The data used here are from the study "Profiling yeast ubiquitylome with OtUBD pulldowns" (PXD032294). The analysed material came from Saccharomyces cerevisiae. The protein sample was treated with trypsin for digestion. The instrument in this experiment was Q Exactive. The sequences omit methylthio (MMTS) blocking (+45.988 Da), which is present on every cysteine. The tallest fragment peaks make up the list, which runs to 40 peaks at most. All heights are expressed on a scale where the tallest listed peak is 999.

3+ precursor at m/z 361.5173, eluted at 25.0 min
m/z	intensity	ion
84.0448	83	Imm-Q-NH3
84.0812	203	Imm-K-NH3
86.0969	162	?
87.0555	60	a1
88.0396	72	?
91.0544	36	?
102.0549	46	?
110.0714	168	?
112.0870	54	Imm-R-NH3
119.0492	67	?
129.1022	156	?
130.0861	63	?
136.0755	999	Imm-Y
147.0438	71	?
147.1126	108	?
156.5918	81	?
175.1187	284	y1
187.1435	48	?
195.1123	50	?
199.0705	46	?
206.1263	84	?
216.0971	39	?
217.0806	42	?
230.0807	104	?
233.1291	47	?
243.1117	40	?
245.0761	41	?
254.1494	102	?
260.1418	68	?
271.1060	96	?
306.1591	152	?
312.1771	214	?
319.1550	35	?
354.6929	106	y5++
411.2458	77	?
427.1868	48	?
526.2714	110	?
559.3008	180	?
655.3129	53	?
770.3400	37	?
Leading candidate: NPYYQNKR (fairly confident, 90%)
Modifications: none; Chemical formula: C48H71N15O14; Error: -0.4 ppm; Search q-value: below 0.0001; Protein match: RNA-binding protein MRN1 (MRN1, Q08925); Observed mass: 1081.530 Da; Order not fixed by the main ion series: N1-Y3, Y4-K7
Looks chimeric with: YM[+15.9949]DEDVHR/3 at m/z 360.82, with y2 312.1771 | y3 411.2458 | y4 526.2714 | y5 655.3129 | y6 770.3400